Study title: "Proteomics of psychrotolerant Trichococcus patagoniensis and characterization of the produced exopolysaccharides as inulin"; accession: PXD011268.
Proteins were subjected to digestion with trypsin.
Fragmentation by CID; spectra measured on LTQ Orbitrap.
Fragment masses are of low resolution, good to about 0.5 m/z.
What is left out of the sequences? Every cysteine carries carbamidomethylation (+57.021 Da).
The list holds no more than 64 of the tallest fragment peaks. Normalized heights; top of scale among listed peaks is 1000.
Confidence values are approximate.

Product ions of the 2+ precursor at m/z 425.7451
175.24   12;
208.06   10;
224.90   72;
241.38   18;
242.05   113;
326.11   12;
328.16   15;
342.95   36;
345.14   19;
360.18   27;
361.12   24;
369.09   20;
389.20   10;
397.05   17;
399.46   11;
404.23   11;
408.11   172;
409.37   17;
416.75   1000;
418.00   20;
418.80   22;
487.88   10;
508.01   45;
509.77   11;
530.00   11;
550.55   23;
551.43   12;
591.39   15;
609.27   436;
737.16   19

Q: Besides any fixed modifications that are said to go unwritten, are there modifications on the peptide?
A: No.

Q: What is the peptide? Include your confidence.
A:
- LQTYGIR (secure, 99%)

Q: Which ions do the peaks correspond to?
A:
mz,ion
224.90,b2-NH3
242.05,b2
342.95,b3
360.18,y6-H2O(2+)
369.09,y6(2+)
416.75,precursor-H2O(2+)
508.01,y4
609.27,y5

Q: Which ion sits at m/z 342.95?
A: m/z 342.95: b3, the first 3 residues (LQT), charge 1+.